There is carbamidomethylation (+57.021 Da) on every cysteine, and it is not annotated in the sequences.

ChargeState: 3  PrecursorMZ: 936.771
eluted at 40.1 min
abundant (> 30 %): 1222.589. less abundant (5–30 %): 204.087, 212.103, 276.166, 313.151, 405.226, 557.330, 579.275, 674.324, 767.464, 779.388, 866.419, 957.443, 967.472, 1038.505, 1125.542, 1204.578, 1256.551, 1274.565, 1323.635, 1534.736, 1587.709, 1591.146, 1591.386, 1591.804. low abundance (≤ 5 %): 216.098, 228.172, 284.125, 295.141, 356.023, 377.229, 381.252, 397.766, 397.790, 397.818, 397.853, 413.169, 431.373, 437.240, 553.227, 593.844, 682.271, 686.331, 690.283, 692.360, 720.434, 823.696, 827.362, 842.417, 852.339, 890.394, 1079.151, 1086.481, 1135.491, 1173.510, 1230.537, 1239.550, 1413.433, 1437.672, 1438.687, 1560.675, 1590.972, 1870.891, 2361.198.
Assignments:
| m/z | ion |
|---|---|
| 276.166 | y2 +TR |
| 579.275 | y5 +TSD |
| 692.360 | y6 +L |
| 779.388 | y7 +S |
| 866.419 | y8 +S |
| 967.472 | y9 +T |
| 1038.505 | y10 +A |
| 1125.542 | y11 +S |
| 1222.589 | y12 +P |
| 1323.635 | y13 +T |
| 1437.672 | y14 +N |
| 1534.736 | y15 +P |
| 405.226 | b4 |
| 674.324 | b7 +PGD |
| 842.417 | b9 +PA |
| 957.443 | b10 +D |
| 1086.481 | b11 +E |
| 1173.510 | b12 +S |
| 1274.565 | b13 +T |
| 1204.578 | y12-H2O |
| 1256.551 | b13-H2O |
| 377.229 | a4 |
| 212.103 | internal PN |
| 216.098 | internal NT |
| 284.125 | internal DPA |
| 295.141 | internal TPN-H2O |
| 313.151 | internal TPN |
| 413.169 | internal PADE |
| 553.227 | internal PGDPAD |
| 1438.687 | y14 13C |
Proposed peptide: GPLHPGDPADESTPNTPSATSSLTSDTR
Reliability: almost certain
Modified residues: none; Chemical formula: C115H182N34O48; Share of listed intensity explained: 75%; Bonds covered: 18 of 27; Protein: Putative cullin (A0A3Q0KPR6); Residues: 265-292; Neutral mass: 2807.291 Da; Order not shown by the fragments: G1-H4, P5-D7, P8-A9, T24-D26, T27-R28

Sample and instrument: The sample was prepared from Schistosoma mansoni. Sample conditions: material: esophageal fragment; time: adult, 45 days after mouse infection. The protease here was trypsin.